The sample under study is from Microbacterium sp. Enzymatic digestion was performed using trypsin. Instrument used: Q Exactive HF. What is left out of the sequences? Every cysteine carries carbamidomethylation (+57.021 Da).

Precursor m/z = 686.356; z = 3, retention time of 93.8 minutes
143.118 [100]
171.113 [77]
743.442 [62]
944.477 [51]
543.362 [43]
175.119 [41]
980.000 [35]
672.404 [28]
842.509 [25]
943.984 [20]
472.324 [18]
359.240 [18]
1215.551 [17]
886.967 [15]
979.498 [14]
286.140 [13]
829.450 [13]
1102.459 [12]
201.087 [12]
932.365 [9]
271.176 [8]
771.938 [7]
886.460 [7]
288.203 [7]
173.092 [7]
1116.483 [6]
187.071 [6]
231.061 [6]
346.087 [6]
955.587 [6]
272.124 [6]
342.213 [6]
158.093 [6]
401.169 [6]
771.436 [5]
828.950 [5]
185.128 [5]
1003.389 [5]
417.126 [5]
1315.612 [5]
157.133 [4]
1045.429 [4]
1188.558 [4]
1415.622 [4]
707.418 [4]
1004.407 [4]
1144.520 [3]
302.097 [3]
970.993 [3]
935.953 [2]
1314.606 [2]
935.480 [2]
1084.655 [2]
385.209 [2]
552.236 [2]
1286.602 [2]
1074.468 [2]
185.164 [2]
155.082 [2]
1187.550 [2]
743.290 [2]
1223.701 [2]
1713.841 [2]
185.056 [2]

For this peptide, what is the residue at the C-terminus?
R = arginine.

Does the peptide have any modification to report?
Modifications to report: none.

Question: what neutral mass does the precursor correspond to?
Evaluating 3 × (m/z − 1.00728) gives 2056.046 Da.

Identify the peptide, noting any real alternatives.
VADDDETARELVAEAIALR
Est. probability: 99%

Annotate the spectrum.
143.118	a2
155.082	int(TA-H2O)
157.133	int(AI-CO)
158.093	y1-NH3
171.113	b2
173.092	int(TA)
175.119	y1
185.128	int(AI)
187.071	int(AD)
201.087	int(AE)
231.061	int(DD)
271.176	y2-NH3
272.124	int(AEA)
286.140	b3
288.203	y2
302.097	int(ADD)
342.213	y3-NH3
346.087	int(DDD)
359.240	y3
385.209	int(AEAI)
401.169	b4
417.126	int(ADDD)
472.324	y4
543.362	y5
672.404	y6
743.442	y7
771.436	y14++
771.938	y14++ isotope
828.950	y15++
842.509	y8
886.460	y16++
943.984	y17++
955.587	y9
979.498	y18++
1074.468	a10
1102.459	b10
1187.550	a11
1215.551	b11
1223.701	y11-NH3
1314.606	b12